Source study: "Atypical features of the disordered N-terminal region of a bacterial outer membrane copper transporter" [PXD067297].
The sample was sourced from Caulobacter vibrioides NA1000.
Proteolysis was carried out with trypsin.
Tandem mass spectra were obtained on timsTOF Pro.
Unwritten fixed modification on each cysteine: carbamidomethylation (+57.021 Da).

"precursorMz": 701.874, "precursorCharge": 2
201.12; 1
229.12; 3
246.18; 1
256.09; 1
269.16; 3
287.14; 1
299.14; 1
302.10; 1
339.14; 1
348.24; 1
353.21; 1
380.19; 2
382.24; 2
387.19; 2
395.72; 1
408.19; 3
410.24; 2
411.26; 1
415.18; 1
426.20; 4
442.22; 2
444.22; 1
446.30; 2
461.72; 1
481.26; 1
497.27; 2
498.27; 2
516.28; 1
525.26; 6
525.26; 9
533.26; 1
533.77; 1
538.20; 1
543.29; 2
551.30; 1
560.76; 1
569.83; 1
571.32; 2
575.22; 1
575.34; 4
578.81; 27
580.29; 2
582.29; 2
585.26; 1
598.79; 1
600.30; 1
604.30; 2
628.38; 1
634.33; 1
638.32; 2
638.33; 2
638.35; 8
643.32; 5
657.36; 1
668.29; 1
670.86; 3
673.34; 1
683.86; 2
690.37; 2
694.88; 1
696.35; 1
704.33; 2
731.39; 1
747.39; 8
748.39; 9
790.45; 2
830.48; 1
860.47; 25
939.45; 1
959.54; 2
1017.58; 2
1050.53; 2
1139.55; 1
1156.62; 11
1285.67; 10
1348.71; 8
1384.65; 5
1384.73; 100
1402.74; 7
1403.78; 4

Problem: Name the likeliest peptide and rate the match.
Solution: VEGTGVLGDEVTVK 99%

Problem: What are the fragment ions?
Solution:
246.18  y2
446.30  y4
575.34  y5
690.37  y6
747.39  y7
860.47  y8
959.54  y9
229.12  b2
387.19  b4
673.34  y6-NH3
1156.62  y12-H2O
578.81  y12-H2O^2
1285.67  y13-H2O
643.32  y13-H2O^2
426.20  b5-H2O
525.26  b6-H2O
638.35  b7-H2O
939.45  b10-H2O
1139.55  b12-H2O
201.12  a2
1402.74  parent
302.10  int. GDE

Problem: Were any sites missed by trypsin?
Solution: Zero missed sites.